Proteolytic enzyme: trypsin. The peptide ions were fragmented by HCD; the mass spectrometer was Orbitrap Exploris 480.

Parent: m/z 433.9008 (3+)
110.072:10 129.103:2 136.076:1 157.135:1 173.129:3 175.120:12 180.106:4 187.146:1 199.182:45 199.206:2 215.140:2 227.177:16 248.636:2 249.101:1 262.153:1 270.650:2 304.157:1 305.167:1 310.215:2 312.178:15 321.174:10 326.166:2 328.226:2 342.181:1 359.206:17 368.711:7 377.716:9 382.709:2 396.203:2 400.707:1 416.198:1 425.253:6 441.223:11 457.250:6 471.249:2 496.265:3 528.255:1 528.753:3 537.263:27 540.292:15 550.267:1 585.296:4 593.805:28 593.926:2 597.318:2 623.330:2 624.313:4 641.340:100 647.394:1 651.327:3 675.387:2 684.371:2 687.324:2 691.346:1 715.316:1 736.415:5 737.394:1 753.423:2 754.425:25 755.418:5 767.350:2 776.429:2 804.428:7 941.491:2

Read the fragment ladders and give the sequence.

From precursor m/z 433.9008 and charge 3+, the neutral mass comes to 1298.681 Da.

The y ions, taken from the C-terminus, build up from water plus a proton (19.018):
y1 175.120: +156.102 = R
y2 262.153: +87.033 = S
y3 359.206: +97.053 = P
y4 496.265: +137.059 = H
What is left from the last y ion to MH+: 803.42 = an unresolved gap

b ions read from the N-terminal end; the starting point is a proton (1.007):
b2 227.177: +226.170 = a gap consistent with L/I + L/I
b(n) 675.387: +448.210 = an unresolved gap
b(n) 804.428: +129.041 = E
b(n) 941.491: +137.063 = H
Last b -> MH+ - H2O (whole peptide): 340.19 = an unresolved gap

Together the steps give {226.170}{448.210}EHPSR, with each open stretch written as its mass.

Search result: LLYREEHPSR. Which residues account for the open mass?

- LL: calculated 226.168, observed 226.170
- YRE: calculated 448.207, observed 448.210
Whole peptide: calculated 1298.673 Da, measured 1298.681.

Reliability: firm, 99%
Matched peaks: 199.182 -> a2, 593.805 -> y9(2+), 537.263 -> y8(2+), 359.206 -> y3, 227.177 -> b2, 175.120 -> y1, 110.072 -> immonium H, 804.428 -> b6, 180.106 -> y3(2+), 585.296 -> y9-NH3(2+), 528.753 -> y8-NH3(2+), 496.265 -> y4, 776.429 -> a6, 471.249 -> b7(2+), 675.387 -> b5, 248.636 -> y4(2+), 396.203 -> y9(3+), 941.491 -> b7, 136.076 -> immonium Y, 528.255 -> y8-H2O(2+), 262.153 -> y2, 647.394 -> a5, 304.157 -> y7(3+), 342.181 -> y3-NH3